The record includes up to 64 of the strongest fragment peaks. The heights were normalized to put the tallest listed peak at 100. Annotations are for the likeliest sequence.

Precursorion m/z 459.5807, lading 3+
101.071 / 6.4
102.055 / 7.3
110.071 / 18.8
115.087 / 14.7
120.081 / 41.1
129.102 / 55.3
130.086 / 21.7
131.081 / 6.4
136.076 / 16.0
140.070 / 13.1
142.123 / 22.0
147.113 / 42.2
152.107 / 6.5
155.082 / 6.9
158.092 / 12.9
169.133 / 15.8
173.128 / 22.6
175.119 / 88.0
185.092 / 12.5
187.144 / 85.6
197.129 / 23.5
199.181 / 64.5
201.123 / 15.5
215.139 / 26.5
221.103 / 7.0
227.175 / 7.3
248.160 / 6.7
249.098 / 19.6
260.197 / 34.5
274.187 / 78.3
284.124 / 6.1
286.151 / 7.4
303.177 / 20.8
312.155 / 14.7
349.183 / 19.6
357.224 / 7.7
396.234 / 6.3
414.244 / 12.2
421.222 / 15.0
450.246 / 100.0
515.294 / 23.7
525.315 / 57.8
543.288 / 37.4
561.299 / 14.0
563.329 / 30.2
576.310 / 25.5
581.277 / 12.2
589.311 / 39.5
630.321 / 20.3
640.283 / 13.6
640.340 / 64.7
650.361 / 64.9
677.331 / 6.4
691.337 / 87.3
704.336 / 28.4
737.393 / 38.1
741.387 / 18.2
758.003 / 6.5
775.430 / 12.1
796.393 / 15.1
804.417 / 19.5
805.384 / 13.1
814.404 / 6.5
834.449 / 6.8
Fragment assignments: 450.246 is y(3), 175.119 is y(1), 650.361 is y(5), 640.340 is b(5), 120.081 is Imm-F, 737.393 is y(6), 543.288 is b(4), 563.329 is y(4), 515.294 is a(4), 303.177 is y(2), 796.393 is b(7)-H2O, 158.092 is y(1)-NH3, 414.244 is b(3), 286.151 is y(2)-NH3, 102.055 is Imm-E, 834.449 is y(7), 814.404 is b(7), 101.071 is Imm-Q, 396.234 is b(3)-H2O
Peptide call: RKEEPSSIFQR
Certainty: fair
Competing matches: RKEEPSSLFQR (speculative)
These differ only by I and L, which have the same mass.
Probable second peptide in the scan: LIDNISSR, 2+, precursor 459.26. Ions: 227.175 is b(2), 349.183 is y(3), 576.310 is y(5), 691.337 is y(6), 804.417 is y(7)

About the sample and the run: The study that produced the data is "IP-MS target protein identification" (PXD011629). Enzyme used for proteolysis: trypsin. Note that fragmentation was by HCD.